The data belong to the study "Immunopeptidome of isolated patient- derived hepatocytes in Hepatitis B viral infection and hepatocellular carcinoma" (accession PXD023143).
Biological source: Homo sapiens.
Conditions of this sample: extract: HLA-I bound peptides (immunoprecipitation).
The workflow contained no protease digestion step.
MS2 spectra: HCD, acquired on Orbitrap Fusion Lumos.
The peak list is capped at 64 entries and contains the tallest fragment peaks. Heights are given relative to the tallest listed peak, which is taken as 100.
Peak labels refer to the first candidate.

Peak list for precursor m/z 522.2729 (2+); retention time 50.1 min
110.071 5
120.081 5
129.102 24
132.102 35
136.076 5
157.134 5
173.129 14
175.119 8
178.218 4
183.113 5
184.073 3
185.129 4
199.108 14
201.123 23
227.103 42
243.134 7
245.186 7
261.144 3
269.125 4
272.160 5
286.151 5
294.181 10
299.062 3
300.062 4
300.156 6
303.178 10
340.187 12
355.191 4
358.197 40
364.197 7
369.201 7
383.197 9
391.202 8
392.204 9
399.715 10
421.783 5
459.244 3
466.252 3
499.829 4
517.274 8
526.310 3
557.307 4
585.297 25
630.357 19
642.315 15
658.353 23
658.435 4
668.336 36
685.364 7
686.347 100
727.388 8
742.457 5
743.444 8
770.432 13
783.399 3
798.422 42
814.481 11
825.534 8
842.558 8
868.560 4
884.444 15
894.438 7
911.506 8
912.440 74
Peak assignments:
132.102 y1
261.144 y2
358.197 y3
459.244 y4
286.151 b2
585.297 b5
686.347 b6
783.399 b7
392.204 b7^2
912.440 b8
243.134 y2-H2O
340.187 y3-H2O
269.125 b2-NH3
668.336 b6-H2O
383.197 b7-H2O^2
894.438 b8-H2O
557.307 a5
658.353 a6
884.444 a8
199.108 TP internal
227.103 PE internal
300.156 IGE internal
Rank 1: ERIGETPEL
Match confidence: almost certain, 99%
Runners-up: nothing close
Mods: none; Calculated monoisotopic mass: 1042.5295 Da; Precursor error: +1.7 ppm; Share of listed intensity explained: 57%; Bond coverage: 5 of 8; Protein: tRNA wybutosine-synthesizing protein 4 (LCMT2, O60294); Residues: 124-132; Species: Homo sapiens; Order taken from the database: E1-R2, I3-E5